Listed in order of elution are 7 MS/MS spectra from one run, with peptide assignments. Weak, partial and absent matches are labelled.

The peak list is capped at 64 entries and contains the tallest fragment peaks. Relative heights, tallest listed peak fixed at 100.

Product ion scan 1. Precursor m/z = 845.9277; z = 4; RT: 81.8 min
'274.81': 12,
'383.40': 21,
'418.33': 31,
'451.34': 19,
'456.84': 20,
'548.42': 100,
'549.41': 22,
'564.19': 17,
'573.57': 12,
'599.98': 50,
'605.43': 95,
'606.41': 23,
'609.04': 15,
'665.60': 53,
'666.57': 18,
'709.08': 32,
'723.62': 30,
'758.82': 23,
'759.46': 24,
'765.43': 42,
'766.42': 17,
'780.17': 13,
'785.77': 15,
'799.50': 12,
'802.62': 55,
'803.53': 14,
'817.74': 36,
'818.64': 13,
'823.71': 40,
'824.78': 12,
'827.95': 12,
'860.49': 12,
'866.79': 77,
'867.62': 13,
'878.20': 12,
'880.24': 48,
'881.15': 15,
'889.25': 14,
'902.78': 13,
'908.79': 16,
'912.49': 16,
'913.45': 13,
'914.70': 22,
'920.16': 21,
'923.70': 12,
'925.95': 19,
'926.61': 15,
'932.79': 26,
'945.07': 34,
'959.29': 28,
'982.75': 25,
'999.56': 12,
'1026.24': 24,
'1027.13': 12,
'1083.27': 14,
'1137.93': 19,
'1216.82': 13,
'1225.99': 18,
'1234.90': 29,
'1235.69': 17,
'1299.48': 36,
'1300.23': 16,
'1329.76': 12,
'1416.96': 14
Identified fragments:
* 451.34 = y1
* 548.42 = y2
* 274.81 = y2^2
* 605.43 = y3
* 765.43 = y4
* 383.40 = y4^2
* 912.49 = y5
* 723.62 = y10^2
* 802.62 = y12^2
* 902.78 = y14^2
* 982.75 = y15^2
* 1026.24 = y16^2
* 418.33 = b1
* 1329.76 = b10
* 709.08 = b11^2
* 889.25 = b14^2
* 932.79 = b15^2
* 1234.90 = b21^2
* 823.71 = b13-H2O^2
* 880.24 = b14-H2O^2
* 923.70 = b15-H2O^2
* 959.29 = b16-H2O^2
* 1299.48 = b22-H2O^2
* 1216.82 = b9 or y20-H2O^2
* 1225.99 = y20^2 or b21-H2O^2
* 1416.96 = b24^2 or b11
* 549.41 = y2 isotope
* 606.41 = y3 isotope
* 766.42 = y4 isotope
Likeliest peptide: (tmtpro)-LPSNVDQSALSC(cam)SLSADGM(ox)LTFC(cam)GPK(tmtpro) selected as M+1
Match probability: 0.99
Modifications: a TMTpro tag on the N-terminus, carbamidomethylation on C12, oxidation on M19, carbamidomethylation on C23 and a TMTpro tag on K26 | Monoisotopic mass: 3378.6755 Da | Explained intensity: 55% | Cleavages seen: 12 of 25 | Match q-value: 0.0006 | From protein: Alpha-crystallin A chain (CRYAA, P02489) | Organism: Homo sapiens | Order not fixed by the main ion series: P2-L10, S13-L14, D17-T21

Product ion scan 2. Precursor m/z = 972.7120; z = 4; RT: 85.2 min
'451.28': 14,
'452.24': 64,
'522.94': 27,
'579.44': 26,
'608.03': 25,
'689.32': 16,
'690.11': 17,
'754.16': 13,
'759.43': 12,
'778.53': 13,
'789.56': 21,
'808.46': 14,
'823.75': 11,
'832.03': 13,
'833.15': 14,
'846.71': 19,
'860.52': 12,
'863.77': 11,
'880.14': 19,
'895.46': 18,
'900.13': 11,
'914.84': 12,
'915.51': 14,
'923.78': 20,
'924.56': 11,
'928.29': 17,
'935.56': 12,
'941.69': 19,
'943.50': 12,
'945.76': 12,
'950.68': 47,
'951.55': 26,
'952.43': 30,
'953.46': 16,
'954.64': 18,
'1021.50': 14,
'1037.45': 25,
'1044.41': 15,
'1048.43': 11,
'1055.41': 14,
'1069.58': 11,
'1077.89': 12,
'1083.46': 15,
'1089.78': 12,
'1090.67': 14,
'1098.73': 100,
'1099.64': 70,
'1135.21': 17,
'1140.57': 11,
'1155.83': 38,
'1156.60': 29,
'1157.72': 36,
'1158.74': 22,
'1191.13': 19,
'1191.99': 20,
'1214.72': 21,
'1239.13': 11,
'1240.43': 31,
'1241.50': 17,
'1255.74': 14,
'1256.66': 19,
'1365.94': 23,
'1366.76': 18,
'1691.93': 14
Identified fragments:
* 1155.83 = y22^2
* 1191.13 = y23^2
* 1255.74 = y24^2
* 1365.94 = y26^2
* 452.24 = b1
* 759.43 = b4
* 1157.72 = b10
* 1214.72 = b11
* 1256.66 = b24-H2O^2
* 1158.74 = b10 isotope
Likeliest peptide: (tmtpro)-FPPLGGGGGIGYEAN(deam)PGVPPATMSGSMMGSDMRTER selected as M+1
Match probability: 0.70
Competing matches: none of these [0.30]

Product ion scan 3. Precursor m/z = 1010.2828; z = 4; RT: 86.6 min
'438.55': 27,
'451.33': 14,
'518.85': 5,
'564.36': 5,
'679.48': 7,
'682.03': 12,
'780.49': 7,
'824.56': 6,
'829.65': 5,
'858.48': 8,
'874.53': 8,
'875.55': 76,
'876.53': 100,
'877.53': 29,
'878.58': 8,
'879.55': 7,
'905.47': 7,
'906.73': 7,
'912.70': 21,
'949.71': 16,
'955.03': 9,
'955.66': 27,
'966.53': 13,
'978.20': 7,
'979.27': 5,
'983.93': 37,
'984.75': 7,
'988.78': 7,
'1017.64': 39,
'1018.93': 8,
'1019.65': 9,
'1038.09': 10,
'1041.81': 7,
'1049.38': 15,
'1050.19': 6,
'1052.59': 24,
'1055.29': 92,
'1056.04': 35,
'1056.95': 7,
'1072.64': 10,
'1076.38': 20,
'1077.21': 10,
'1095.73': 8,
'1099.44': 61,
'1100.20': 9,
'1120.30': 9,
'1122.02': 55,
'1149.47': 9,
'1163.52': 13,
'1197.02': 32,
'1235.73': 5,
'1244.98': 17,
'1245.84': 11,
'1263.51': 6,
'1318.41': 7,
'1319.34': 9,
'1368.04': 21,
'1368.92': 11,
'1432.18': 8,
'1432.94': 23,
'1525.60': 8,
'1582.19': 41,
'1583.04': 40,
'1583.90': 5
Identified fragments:
* 451.33 = y1
* 875.55 = y5
* 438.55 = y5^2
* 988.78 = y6
* 905.47 = b5
* 1149.47 = b7
* 1263.51 = b8
* 682.03 = b9^2
* 1076.38 = b13^2
* 1120.30 = b14^2
* 1244.98 = b16^2
* 1368.04 = b18^2
* 1432.94 = b19^2
* 1582.19 = b21^2
* 858.48 = y5-NH3
* 1163.52 = b15^2 or y24-H2O^3
Likeliest peptide: (tmtpro)-EVDEQMLNVQNK(tmtpro)N(deam)SSYFVEWIPNNVK(tmtpro)
Match probability: 0.45
Competing matches: (tmtpro)-EVDEQMLNVQN(deam)K(tmtpro)NSSYFVEWIPNNVK(tmtpro) [0.35]; (tmtpro)-EVDEQMLNVQ(deam)NK(tmtpro)NSSYFVEWIPNNVK(tmtpro) [0.10]; (tmtpro)-EVDEQMLN(deam)VQNK(tmtpro)NSSYFVEWIPNNVK(tmtpro) [0.05]

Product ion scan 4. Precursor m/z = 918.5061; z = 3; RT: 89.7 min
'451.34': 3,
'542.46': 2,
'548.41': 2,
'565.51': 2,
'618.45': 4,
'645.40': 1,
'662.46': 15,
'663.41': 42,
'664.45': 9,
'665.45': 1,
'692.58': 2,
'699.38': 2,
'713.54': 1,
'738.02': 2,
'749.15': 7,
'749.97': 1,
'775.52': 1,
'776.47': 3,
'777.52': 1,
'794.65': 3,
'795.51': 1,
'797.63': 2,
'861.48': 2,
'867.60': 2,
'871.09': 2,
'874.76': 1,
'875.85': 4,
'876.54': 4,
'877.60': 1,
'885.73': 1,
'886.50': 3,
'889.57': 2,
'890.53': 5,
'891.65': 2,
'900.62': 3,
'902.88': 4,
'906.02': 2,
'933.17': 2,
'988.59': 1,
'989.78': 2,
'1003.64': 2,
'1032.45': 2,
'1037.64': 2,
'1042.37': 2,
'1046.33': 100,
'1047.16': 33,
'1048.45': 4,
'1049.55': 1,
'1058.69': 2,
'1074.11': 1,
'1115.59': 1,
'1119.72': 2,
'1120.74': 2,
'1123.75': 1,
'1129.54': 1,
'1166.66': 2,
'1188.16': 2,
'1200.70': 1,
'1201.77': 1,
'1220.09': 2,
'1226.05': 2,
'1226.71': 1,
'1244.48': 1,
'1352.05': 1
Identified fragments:
* 451.34 = y1
* 662.46 = y3
* 890.53 = y5
* 618.45 = b3
* 1058.69 = b7
* 738.02 = b11^2
* 794.65 = b12^2
* 1046.33 = b16^2
* 548.41 = y2-NH3
* 1037.64 = b16-H2O^2
* 891.65 = y5 isotope
Likeliest peptide: (tmtpro)-LTVPDDIAANC(cam)IYLN(deam)IPNK(tmtpro)
Match probability: 0.45
Competing matches: (tmtpro)-LTVPDDIAANC(cam)IYLNIPN(deam)K(tmtpro) [0.40]; none of these [0.15]
From protein: N(G),N(G)-dimethylarginine dimethylaminohydrolase 1 (DDAH1, O94760) | Organism: Homo sapiens

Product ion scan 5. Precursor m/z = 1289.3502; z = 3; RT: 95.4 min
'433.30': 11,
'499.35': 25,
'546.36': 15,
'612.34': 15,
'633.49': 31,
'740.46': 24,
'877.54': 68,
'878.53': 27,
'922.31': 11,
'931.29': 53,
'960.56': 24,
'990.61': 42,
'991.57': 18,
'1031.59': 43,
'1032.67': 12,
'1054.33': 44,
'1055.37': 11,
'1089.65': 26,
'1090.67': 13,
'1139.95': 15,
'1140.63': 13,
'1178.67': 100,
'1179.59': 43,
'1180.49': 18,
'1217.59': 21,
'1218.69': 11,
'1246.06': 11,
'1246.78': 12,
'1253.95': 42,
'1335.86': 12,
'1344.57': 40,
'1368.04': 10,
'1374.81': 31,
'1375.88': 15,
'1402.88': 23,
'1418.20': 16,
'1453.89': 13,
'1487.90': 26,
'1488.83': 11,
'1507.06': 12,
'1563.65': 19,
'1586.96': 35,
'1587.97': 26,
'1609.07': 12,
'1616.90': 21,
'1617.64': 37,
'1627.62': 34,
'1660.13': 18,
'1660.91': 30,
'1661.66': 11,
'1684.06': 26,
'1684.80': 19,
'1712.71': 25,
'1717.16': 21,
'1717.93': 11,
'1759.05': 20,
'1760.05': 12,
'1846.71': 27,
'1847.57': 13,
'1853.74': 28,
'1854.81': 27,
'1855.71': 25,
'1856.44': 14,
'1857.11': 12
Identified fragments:
* 499.35 = y5
* 612.34 = y6
* 740.46 = y7
* 877.54 = y8
* 990.61 = y9
* 1089.65 = y10
* 1402.88 = y13
* 931.29 = y18^2
* 1054.33 = y20^2
* 1246.06 = y24^2
* 1344.57 = y26^2
* 1418.20 = y27^2
* 1616.90 = y31^2
* 1717.16 = y33^2
* 433.30 = b1
* 546.36 = b2
* 633.49 = b3
* 960.56 = b6
* 1031.59 = b7
* 1178.67 = b8
* 1374.81 = b10
* 1487.90 = b11
* 1586.96 = b12
* 1759.05 = b14
* 1563.65 = b27^2
* 1627.62 = b28^2
* 1684.06 = b29^2
* 1712.71 = b30^2
* 878.53 = y8 isotope
* 991.57 = y9 isotope
* 1032.67 = b7 isotope
* 1090.67 = y10 isotope
* 1179.59 = b8 isotope
* 1375.88 = b10 isotope
* 1488.83 = b11 isotope
* 1587.97 = b12 isotope
* 1760.05 = b14 isotope
Likeliest peptide: (tmtpro)-QLSPTEAFPVLVGDMDNSGSLNAQVIHQLGPGLR selected as M+1
Match probability: 0.80
Competing matches: (tmtpro)-QLSPTEAFPVLVGDMDN(deam)SGSLNAQVIHQLGPGLR [0.10]
From protein: Mitochondrial import receptor subunit TOM40 homolog (TOMM40, O96008) | Organism: Homo sapiens

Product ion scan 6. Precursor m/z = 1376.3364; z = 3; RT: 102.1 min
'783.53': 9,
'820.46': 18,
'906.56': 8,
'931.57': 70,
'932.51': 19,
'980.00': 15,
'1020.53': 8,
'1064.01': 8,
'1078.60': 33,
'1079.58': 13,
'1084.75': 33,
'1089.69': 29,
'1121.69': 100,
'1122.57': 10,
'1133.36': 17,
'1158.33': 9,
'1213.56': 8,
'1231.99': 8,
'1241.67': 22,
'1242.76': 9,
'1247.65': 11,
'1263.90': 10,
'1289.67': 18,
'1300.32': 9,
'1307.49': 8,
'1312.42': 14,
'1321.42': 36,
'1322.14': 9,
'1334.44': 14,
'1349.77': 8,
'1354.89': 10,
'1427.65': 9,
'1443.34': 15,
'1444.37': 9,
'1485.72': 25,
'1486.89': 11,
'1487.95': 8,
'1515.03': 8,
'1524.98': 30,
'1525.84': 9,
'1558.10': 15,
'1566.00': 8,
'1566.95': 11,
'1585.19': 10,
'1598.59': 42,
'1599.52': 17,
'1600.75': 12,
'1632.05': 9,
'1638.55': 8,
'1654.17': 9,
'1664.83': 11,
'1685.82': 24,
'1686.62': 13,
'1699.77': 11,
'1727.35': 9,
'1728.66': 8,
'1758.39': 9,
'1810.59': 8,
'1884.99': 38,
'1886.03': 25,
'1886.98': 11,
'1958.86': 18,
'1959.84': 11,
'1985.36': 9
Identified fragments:
* 931.57 = y5
* 1078.60 = y6
* 1241.67 = y7
* 1485.72 = y9
* 1884.99 = y13
* 1084.75 = y16^2
* 1158.33 = y17^2
* 1231.99 = y18^2
* 1354.89 = y20^2
* 1654.17 = y26^2
* 820.46 = b4
* 1020.53 = b6
* 1247.65 = b8
* 783.53 = b11^2
* 1664.83 = b12
* 906.56 = b13^2
* 1958.86 = b14
* 980.00 = b14^2
* 1064.01 = b16^2
* 1121.69 = b17^2
* 1263.90 = b20^2
* 1321.42 = b21^2
* 1443.34 = b23^2
* 1524.98 = b24^2
* 1598.59 = b25^2
* 1728.66 = b27^2
* 1638.55 = b26-NH3^2
* 932.51 = y5 isotope
* 1079.58 = y6 isotope
* 1242.76 = y7 isotope
* 1486.89 = y9 isotope
* 1886.03 = y13 isotope
* 1959.84 = b14 isotope
Likeliest peptide: (tmtpro)-RDEDAENLGNFVM(ox)FPAN(deam)GNIDLMYFPYYGK(tmtpro) selected as M+1
Match probability: 0.85
Competing matches: none of these [0.15]
Modifications: a TMTpro tag on the N-terminus, oxidation on M13, deamidation on N17 and a TMTpro tag on K30 | Monoisotopic mass: 4124.9785 Da | Explained intensity: 66% | Cleavages seen: 16 of 29 | From protein: Sodium/potassium-transporting ATPase subunit beta-2 (ATP1B2, P14415) | Organism: Homo sapiens | Order not fixed by the main ion series: R1-D4, A5-E6, N7-L8, G9-N10, P15-A16, G18-I20, L22-M23, P26-Y27, Y28-K30

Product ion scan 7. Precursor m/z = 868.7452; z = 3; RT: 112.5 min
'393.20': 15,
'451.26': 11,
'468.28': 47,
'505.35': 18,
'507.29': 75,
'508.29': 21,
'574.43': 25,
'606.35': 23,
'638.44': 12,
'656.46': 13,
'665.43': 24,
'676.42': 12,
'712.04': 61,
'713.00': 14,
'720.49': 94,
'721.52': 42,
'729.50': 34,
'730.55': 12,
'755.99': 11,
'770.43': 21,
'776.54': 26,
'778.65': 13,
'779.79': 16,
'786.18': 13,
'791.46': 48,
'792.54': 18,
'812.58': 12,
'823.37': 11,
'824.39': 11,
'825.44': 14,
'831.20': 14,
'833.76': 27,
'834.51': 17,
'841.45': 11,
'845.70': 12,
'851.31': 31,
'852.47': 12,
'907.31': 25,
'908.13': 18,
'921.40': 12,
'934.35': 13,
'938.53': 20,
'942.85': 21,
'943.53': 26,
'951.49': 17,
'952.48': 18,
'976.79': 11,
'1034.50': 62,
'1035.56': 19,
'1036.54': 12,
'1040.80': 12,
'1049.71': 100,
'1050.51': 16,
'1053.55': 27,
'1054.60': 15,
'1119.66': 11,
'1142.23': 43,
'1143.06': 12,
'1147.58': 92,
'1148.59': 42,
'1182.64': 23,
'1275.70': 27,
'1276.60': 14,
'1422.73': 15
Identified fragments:
* 393.20 = y3
* 507.29 = y4
* 606.35 = y5
* 720.49 = y6
* 791.46 = y7
* 938.53 = y8
* 1053.55 = y9
* 1182.64 = y10
* 665.43 = y11^2
* 729.50 = y12^2
* 786.18 = y13^2
* 468.28 = b1
* 770.43 = b4
* 921.40 = b5
* 1034.50 = b6
* 1147.58 = b7
* 1275.70 = b8
* 1422.73 = b9
* 712.04 = b9^2
* 776.54 = b10^2
* 1049.71 = b15^2
* 1142.23 = b17^2
* 638.44 = b3-H2O or b8^2
* 656.46 = b3 or y11-H2O^2
* 1040.80 = y17^2 or b15-H2O^2
* 508.29 = y4 isotope
* 721.52 = y6 isotope
* 792.54 = y7 isotope
* 1035.56 = b6 isotope
* 1054.60 = y9 isotope
* 1148.59 = b7 isotope
* 1276.60 = b8 isotope
Likeliest peptide: (tmtpro)-YGMNC(triox)LIQFEDFANVNAFR
Match probability: 0.90
Modifications: a TMTpro tag on the N-terminus and trioxidation on C5 | Monoisotopic mass: 2603.2109 Da | Explained intensity: 69% | Cleavages seen: 15 of 18 | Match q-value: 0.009 | From protein: NADP-dependent malic enzyme (ME1, P48163) | Organism: Homo sapiens | Order not fixed by the main ion series: G2-N4, F18-R19

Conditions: The sample under study is from Homo sapiens. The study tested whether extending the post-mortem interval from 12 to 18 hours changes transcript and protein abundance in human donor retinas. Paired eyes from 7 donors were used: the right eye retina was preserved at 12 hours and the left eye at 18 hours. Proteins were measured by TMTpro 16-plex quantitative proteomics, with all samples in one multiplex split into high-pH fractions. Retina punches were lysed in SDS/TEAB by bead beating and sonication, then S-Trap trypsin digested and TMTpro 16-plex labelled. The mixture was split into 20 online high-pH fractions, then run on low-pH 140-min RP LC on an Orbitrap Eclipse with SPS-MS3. Recorded for this sample: material: retina (macular punch inferior to fovea); mixed in multiplex: post-mortem interval 12 h and 18 h, 7 donors; fraction: high pH fraction 29% acetonitrile. enzyme=trypsin. How were the spectra acquired? On Orbitrap Eclipse, using CID. Fragment masses are of low resolution, good to about 0.5 m/z.